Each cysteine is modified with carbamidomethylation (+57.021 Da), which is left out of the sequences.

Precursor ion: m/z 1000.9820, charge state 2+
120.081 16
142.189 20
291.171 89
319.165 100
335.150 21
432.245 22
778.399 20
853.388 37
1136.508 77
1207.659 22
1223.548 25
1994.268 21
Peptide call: (+42.01)-LYIFQASPADAGQYVCR, 40%; or something else, 60%
Peak annotations: [(120.08, "immonium F"), (291.17, "a2+"), (319.17, "b2+"), (335.15, "y2+"), (432.25, "b3+"), (778.40, "b6+"), (853.39, "y7+"), (1136.51, "y10+"), (1223.55, "y11+")]

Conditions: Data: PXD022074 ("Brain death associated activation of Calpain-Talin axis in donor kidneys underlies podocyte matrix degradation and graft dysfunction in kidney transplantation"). Sample source (organism): Homo sapiens. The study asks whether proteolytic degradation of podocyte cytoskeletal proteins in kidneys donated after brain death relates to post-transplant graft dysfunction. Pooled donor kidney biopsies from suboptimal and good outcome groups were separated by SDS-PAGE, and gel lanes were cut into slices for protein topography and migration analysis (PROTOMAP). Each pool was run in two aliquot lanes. Sample conditions: run type: fraction series; material: kidney cortex biopsy, pooled; fraction: gel slice 05. Proteolysis: trypsin. Instrument of acquisition: Q Exactive HF.